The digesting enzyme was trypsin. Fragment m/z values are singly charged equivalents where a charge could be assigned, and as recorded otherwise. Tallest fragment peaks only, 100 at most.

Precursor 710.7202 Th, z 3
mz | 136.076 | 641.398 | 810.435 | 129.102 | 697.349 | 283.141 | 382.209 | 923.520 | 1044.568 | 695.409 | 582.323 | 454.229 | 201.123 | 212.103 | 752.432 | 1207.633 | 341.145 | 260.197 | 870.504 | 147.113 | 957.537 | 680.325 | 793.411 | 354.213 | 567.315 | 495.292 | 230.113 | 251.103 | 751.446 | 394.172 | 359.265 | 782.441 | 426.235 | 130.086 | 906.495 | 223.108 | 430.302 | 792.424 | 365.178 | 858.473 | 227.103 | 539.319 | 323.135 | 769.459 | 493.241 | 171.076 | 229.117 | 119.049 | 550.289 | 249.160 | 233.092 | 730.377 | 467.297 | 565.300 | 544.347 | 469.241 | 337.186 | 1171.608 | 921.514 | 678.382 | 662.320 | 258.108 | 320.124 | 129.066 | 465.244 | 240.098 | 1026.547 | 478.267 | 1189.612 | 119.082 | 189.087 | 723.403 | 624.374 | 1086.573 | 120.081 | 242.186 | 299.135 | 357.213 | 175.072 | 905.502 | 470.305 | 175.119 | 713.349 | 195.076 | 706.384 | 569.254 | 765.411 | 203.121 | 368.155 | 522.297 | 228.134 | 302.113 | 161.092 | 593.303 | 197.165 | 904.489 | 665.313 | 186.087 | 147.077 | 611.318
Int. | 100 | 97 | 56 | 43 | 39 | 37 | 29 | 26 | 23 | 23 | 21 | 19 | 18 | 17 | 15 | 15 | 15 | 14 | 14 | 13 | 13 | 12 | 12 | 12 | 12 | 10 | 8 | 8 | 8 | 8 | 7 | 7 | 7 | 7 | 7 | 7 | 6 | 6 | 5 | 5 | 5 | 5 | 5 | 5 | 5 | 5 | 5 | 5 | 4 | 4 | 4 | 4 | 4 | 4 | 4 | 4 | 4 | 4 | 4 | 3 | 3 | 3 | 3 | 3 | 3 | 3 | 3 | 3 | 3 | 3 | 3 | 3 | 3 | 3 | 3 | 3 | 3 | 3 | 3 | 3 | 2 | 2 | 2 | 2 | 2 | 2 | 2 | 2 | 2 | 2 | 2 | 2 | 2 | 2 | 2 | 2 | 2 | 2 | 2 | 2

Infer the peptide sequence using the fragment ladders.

The precursor at m/z 710.7202, charge 3+, has a neutral mass of 2129.139 Da.

In the y series, reading runs from the C-terminus and begins at water plus a proton (19.018):
y1 147.113: +128.095 = K
y2 260.197: +113.084 = L/I
y3 359.265: +99.068 = V
y4 430.302: +71.037 = A
y5 544.347: +114.045 = N
y6 641.398: +97.051 = P
y7 769.459: +128.061 = Q
y8 870.504: +101.045 = T
y9 957.537: +87.033 = S
y10 1044.568: +87.031 = S
y11 1207.633: +163.065 = Y
Beyond the last y ion, up to the whole peptide (MH+): 922.51 = a stretch of undetermined residues

The b ions, taken from the N-terminus, build up from a proton (1.007):
b2 229.117: +228.110 = a gap consistent with D + L/I, or E + V, or M + P
b3 357.213: +128.096 = K
b ion 697.349: +340.136 = a stretch of undetermined residues
b ion 810.435: +113.086 = L/I
b ion 923.520: +113.085 = L/I
b ion 1086.573: +163.053 = Y

Reading, N- to C-terminus: {228.110}K{340.136}LLYSSTQPNAVLK (unresolved stretches are given as masses). L = Leu or Ile.

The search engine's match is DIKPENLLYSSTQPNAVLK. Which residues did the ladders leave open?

Gap 228.110 -> DI (228.111)
Gap 340.136 -> PEN (340.138)
Total: 2129.137 Da calculated, 2129.139 Da from the precursor.

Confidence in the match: confident
Peaks accounted for: 147.113 [y1], 260.197 [y2], 359.265 [y3], 430.302 [y4], 544.347 [y5], 641.398 [y6], 769.459 [y7], 870.504 [y8], 957.537 [y9], 1044.568 [y10], 1207.633 [y11], 229.117 [b2], 357.213 [b3], 697.349 [b6], 810.435 [b7], 923.520 [b8], 1086.573 [b9], 129.102 [y1-18], 130.086 [y1-17], 242.186 [y2-18], 624.374 [y6-17], 752.432 [y7-17], 1189.612 [y11-18], 565.300 [b5-18], 680.325 [b6-17], 792.424 [b7-18], 793.411 [b7-17], 905.502 [b8-18], 906.495 [b8-17], 201.123 [a2], 782.441 [a7], 147.077 [internal-SS-28], 161.092 [internal-ST-28], 171.076 [internal-ST-18], 175.072 [internal-SS], 186.087 [internal-NA], 189.087 [internal-ST], 212.103 [internal-PN], 223.108 [internal-YS-28], 227.103 [internal-PE], 228.134 [internal-NL], 230.113 [internal-TQ], 233.092 [internal-YS-18], 251.103 [internal-YS], 283.141 [internal-PNA], 323.135 [internal-PEN-18], 341.145 [internal-PEN], 382.209 [internal-PNAV], 454.229 [internal-PENL], 469.241 [internal-KPEN], 495.292 [internal-PNAVL], 567.315 [internal-PENLL], 730.377 [internal-PENLLY], 136.076 [imm(Y)]